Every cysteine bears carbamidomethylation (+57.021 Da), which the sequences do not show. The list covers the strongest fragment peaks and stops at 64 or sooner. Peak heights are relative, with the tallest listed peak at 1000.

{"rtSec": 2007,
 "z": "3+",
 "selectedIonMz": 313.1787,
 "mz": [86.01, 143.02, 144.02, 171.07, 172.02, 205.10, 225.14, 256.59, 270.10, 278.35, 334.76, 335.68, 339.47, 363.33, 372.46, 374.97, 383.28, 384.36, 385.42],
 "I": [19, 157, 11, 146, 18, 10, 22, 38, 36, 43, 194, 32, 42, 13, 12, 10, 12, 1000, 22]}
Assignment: APTLATAHR
Confidence: 0.90
Monoisotopic mass: 936.5141 Da
Precursor mass error: +0.2 ppm
Intensity explained: 12%
Taxon: Homo sapiens
Observed mass: 936.514 Da
Residues the ladder does not order: A1-T3, L4-R9
Ion assignments: b3 270.10; y6++ 334.76

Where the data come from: The sample was obtained from Homo sapiens. Proteins were subjected to digestion with trypsin. The instrument in this experiment was LTQ Orbitrap Elite; ions were fragmented by CID. Fragment m/z values are accurate only to about 0.5.